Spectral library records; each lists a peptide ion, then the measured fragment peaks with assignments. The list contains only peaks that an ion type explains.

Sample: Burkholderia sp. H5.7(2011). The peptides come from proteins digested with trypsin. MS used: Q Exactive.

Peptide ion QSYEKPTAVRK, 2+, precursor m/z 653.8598
129.103 37 y1-H2O
136.076 12 Y immonium
198.088 8 b2-H2O
216.098 7 b2
303.212 9 y2
580.806 18 b10++
644.853 78 prec-H2O++
645.349 89 prec-NH3++
671.418 100 y6
799.515 19 y7
928.554 11 y8
1091.627 11 y9
Estimated confidence: 0.99

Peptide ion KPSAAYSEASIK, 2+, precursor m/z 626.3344
101.108 14 a1
129.103 83 y1-H2O
130.087 26 y1-NH3
136.075 6 Y immonium
143.080 7 internal-AA
147.113 48 y1
157.096 7 internal-PS-CO
159.076 3 internal-SA
185.092 16 internal-PS
201.121 3 internal-SI
208.143 3 b2-H2O
209.129 13 b2-NH3
226.155 49 b2
260.197 14 y2
313.184 2 b3
327.168 11 internal-PSAA
347.229 14 y3
384.222 3 b4
418.266 20 y4
453.216 3 b9++
547.300 6 y5
562.284 42 y11++
617.330 45 prec-H2O++
617.824 56 prec-NH3++
634.343 20 y6
797.407 29 y7
868.443 29 y8
887.415 3 b9-H2O
939.475 26 y9
974.473 31 b10-H2O
992.474 26 b10
1008.501 12 y10-H2O
1009.471 7 y10-NH3
1026.512 67 y10
1105.559 17 b11
1106.530 7 y11-NH3
1123.564 100 y11
Estimated confidence: 0.99

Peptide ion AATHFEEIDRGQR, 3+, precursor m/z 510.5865
110.071 26 H immonium
115.086 15 a2
120.081 33 F immonium
143.081 10 b2
158.091 3 y1-NH3
175.119 15 y1
211.120 3 internal-TH-CO
239.114 6 internal-TH
258.654 13 y4++
360.199 4 y3
372.709 11 y6++
429.545 52 y10+++
437.228 3 y7++
463.229 22 y11+++
486.905 13 y12+++
501.751 24 y8++
504.578 18 prec-H2O+++
516.297 3 y4
575.284 100 y9++
614.300 4 b11++
635.301 4 y10-NH3++
643.814 30 y10++
694.341 33 y11++
729.849 5 y12++
Estimated confidence: 0.99

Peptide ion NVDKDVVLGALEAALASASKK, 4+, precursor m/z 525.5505
186.124 60 a2
214.120 32 b2
242.150 55 internal-LGA
243.135 16 internal-LE
314.172 15 internal-DVV
362.240 11 y3
371.193 18 internal-GALE
458.229 13 internal-VDKD
479.273 13 y10-H2O++
488.278 15 y10++
520.309 45 y5
544.821 31 y11++
572.268 35 b5
580.335 18 y12++
591.345 89 y6
608.847 77 y13++
665.390 45 y14++
671.338 100 b6
704.429 43 y7
770.407 70 b7
775.470 86 y8
846.507 94 y9
975.547 68 y10
1088.622 12 y11
Estimated confidence: 0.99